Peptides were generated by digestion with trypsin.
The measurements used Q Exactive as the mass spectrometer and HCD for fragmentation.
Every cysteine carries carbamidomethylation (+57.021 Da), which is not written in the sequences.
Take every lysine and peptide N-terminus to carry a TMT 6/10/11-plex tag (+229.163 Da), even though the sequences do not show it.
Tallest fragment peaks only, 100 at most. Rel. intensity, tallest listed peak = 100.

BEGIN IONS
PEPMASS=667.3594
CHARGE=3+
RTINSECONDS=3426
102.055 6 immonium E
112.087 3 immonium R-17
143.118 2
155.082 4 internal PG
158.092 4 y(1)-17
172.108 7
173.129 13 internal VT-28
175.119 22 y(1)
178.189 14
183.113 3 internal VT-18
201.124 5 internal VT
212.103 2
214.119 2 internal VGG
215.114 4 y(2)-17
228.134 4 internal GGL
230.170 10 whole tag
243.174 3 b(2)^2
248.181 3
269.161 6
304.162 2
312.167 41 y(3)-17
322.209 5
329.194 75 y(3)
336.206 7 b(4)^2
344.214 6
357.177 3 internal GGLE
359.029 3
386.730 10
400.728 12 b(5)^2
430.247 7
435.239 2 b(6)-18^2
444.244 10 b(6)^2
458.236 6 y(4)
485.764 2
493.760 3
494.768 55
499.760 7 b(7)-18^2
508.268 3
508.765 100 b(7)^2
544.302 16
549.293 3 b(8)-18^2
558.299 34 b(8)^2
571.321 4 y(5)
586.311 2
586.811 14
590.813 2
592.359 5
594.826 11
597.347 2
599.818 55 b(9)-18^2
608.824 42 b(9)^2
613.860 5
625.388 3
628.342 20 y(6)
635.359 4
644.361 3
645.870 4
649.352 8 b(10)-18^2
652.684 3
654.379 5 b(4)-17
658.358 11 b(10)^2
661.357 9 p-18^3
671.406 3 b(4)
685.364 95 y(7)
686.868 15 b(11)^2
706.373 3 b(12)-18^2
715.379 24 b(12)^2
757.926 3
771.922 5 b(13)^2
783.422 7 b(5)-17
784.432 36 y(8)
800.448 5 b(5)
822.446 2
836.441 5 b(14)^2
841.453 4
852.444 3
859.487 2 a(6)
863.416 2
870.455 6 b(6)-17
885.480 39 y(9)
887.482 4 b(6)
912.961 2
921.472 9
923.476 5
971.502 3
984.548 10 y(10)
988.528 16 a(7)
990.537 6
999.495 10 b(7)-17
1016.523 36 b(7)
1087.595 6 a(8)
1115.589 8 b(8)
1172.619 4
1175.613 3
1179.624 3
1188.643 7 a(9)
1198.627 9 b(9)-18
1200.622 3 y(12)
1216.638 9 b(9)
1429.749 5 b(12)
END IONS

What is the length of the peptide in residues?
The peptide has 17 residues.

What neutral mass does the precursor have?
With 1.00728 as the proton mass, (m/z − 1.00728) × 3 = 1999.056 Da.

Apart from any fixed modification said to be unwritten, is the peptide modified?
None to report.

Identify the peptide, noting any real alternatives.
VRGEESEVTVGGLEPGR, secure

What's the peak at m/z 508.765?
Ion: b(7)^2. m/z: 508.765. Corresponds to the first 7 residues (VRGEESE), charge 2+.

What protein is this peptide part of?
Tenascin-X (TNXB, P22105), residues 2782 to 2798.

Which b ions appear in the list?
b2, b4, b5, b6, b7, b8, b9, b10, b11, b12, b13 and b14.

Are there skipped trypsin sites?
1, namely after R2.